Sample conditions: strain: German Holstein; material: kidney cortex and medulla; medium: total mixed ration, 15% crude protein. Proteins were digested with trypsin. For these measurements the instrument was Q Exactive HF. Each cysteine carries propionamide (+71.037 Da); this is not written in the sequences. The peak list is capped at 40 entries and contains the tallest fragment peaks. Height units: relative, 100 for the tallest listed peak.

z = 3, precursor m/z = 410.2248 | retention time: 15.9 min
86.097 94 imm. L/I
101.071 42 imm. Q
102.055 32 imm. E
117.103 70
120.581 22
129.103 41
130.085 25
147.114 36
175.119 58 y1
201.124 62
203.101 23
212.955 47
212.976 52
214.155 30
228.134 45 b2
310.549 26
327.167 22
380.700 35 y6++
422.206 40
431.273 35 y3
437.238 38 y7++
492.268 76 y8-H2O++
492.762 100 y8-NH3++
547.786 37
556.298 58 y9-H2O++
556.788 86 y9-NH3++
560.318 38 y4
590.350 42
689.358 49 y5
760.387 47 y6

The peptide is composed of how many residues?
It has 10 residues.

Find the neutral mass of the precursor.
Result 1227.653 Da; calc: (m/z − 1.00728) × 3.

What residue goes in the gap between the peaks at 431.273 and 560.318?
The interval measures 129.045 and matches glutamate (E), residue mass 129.043.

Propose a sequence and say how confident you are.
VQQLAEEQKR
ID confidence: 0.99

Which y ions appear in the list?
y1, y3, y4, y5, y6 and y7.

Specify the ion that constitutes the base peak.
Identity of m/z 492.762: y8-NH3++ - the last 8 residues (QLAEEQKR), charge 2+ after loss of ammonia.

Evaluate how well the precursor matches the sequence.
Referenced to the computed m/z of 410.2263, the error is -3.7 ppm.

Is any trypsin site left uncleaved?
The enzyme failed to cut after K9, giving a count of 1.